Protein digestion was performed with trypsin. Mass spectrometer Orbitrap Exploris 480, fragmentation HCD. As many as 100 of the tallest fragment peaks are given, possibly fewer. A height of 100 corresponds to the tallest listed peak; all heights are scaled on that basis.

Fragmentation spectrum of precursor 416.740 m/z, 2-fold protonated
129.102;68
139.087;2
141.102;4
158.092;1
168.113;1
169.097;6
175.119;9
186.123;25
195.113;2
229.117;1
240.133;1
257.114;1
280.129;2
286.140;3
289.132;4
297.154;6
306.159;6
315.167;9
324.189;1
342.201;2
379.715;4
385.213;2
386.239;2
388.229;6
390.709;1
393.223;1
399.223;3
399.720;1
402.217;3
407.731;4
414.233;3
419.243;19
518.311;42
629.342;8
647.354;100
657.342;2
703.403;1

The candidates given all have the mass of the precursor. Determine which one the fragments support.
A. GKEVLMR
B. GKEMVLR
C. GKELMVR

A, sequence GKEVLMR. Matches (b and y ions) = 9 for A, 6 for B and 6 for C.

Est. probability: 99%
What each peak is:
647.354  y5
518.311  y4
186.123  b2
419.243  y3
315.167  b3
175.119  y1
629.342  y5-H2O
388.229  y6^2
169.097  b2-NH3
306.159  y2
297.154  b3-H2O
289.132  y2-NH3
379.715  y6-NH3^2
407.731  precursor-H2O^2
414.233  b4
402.217  y3-NH3
342.201  internal EVL
386.239  a4
168.113  b2-H2O
229.117  internal EV
324.189  internal EVL-H2O
158.092  y1-NH3